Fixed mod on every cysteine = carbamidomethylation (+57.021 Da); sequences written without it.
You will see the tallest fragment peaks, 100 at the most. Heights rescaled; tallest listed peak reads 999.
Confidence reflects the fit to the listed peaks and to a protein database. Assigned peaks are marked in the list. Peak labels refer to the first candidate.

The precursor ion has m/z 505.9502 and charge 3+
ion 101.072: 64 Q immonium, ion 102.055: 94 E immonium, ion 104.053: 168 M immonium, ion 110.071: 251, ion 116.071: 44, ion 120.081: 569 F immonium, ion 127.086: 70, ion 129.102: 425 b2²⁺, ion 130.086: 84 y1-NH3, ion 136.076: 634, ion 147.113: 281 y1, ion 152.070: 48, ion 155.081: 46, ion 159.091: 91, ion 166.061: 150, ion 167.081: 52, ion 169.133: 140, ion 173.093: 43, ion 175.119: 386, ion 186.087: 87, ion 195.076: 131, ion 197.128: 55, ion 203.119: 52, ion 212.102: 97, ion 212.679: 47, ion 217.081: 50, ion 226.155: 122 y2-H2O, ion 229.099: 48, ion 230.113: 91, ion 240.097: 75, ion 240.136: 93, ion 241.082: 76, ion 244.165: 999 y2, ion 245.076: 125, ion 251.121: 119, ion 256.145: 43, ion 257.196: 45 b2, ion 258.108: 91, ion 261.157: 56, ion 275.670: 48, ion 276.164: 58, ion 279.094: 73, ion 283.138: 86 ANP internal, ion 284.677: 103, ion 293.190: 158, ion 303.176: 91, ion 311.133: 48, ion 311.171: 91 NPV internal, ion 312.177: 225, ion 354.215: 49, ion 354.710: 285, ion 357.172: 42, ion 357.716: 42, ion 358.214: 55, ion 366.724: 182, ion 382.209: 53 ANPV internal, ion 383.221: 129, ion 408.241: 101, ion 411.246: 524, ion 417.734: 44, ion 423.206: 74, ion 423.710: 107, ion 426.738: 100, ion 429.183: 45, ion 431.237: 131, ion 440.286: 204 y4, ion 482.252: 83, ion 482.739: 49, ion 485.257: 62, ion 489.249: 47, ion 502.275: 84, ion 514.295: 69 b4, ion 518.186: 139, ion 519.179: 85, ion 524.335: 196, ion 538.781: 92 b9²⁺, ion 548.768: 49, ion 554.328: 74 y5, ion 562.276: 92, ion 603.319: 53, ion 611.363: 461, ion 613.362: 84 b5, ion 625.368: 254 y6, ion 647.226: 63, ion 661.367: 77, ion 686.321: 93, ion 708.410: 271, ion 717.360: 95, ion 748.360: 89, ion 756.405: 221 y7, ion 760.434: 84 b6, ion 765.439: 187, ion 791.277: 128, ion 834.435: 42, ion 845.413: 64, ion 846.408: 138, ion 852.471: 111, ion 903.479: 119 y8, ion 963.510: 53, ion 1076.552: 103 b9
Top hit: KKQEVFMANPVPK
Confidence in the match: 99%
Modified residues: none
Calculated monoisotopic mass: 1514.8279 Da
Error: +0.6 ppm
Matched intensity: 33%
Backbone bonds with an ion: 9 of 12
From protein: Dehydrogenase/reductase SDR family member 7C (Dhrs7c, Q8CHS7)
Protein's organism: Mus musculus
Order taken from the database: Q3-E4, P10-V11

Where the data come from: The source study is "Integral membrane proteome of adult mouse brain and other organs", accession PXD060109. The sample is from Mus musculus. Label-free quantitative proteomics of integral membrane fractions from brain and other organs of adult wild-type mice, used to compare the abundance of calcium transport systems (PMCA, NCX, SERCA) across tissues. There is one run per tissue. Experimental condition: genotype: wild type; material: skeletal muscle; extract: integral membrane fraction (carbonate-extracted); time: adult. Digested with trypsin.